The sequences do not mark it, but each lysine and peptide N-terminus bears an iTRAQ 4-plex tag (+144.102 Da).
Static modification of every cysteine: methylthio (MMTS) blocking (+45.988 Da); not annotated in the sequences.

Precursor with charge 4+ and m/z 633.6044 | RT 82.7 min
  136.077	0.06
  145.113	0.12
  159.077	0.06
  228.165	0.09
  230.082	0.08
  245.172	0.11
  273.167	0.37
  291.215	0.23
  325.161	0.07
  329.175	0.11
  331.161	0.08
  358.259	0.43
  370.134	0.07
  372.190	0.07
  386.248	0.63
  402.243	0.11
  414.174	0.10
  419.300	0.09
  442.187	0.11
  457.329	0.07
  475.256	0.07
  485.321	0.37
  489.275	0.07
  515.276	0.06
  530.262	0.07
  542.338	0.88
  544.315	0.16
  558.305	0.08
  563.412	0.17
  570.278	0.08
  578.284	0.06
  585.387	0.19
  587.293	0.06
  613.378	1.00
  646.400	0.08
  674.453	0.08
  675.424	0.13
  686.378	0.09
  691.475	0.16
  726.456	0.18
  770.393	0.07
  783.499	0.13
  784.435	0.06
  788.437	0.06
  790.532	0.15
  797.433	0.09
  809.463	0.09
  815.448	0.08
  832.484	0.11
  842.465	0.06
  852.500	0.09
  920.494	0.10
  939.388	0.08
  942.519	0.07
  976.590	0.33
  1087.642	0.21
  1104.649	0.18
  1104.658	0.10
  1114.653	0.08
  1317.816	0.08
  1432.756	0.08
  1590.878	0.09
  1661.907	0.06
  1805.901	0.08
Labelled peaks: 159.077 -> SA internal, 245.172 -> a2, 273.167 -> b2, 291.215 -> y1, 358.259 -> a3, 386.248 -> b3, 457.329 -> a4, 485.321 -> b4, 542.338 -> b5, 544.315 -> y7-17(2+), 563.412 -> y2, 585.387 -> a6, 613.378 -> b6, 674.453 -> y3-17, 691.475 -> y3, 726.456 -> b7, 783.499 -> b8, 790.532 -> y4, 852.500 -> b9-18, 976.590 -> y6, 1087.642 -> y7-17, 1104.658 -> y7, 1590.878 -> y12, 1661.907 -> y13
Rank 1: GALVGALGSAGTDNVQGEVQKK
Confidence in the match: near certain, 99%
Alternatives: none
Mods: only the fixed ones
Precursor mass error: -7.7 ppm
Bond coverage: 15 of 21
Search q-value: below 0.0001
From protein: Fructose-1,6-bisphosphatase class 1 (fbp, B5ELA6)
Organism: Acidithiobacillus ferrooxidans

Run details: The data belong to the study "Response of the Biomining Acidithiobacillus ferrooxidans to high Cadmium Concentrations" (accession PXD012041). The sample was taken from Acidithiobacillus ferrooxidans ATCC 53993. The study asks how the biomining acidophile Acidithiobacillus ferrooxidans ATCC 53993 copes with high cadmium concentrations. Cells grown without cadmium, cells adapted to 100 mM CdSO4 and cells given a 60 min shock in 75 mM CdSO4 were compared by iTRAQ 4-plex quantitative proteomics. The three labelled samples were pooled into one mix, which was injected three times as technical replicates. Proteins were cut into peptides with trypsin. For these measurements the instrument was TripleTOF 5600.